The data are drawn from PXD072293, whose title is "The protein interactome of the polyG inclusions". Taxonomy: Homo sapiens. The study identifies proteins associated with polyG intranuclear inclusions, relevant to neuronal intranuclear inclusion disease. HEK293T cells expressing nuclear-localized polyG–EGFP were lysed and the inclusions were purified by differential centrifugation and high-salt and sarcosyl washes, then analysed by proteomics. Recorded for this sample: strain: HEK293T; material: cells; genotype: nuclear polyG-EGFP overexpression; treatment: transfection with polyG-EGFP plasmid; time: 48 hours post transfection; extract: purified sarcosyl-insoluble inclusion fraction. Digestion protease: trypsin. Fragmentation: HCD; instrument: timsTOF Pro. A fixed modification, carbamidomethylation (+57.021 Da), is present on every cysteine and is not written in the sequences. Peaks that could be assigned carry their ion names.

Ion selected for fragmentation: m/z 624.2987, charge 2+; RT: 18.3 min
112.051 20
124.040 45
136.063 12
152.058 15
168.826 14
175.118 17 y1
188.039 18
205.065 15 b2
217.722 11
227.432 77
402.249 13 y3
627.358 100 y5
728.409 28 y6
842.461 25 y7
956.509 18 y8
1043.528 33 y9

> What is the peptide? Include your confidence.
GM[Oxidation]SNNTPQLNR
Match probability: 0.99

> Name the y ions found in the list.
y1, y3, y5, y6, y7, y8 and y9.

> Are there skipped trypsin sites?
Zero.

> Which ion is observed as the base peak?
The peak at m/z 627.358 belongs to y5, i.e. the last 5 residues (PQLNR), charge 1+.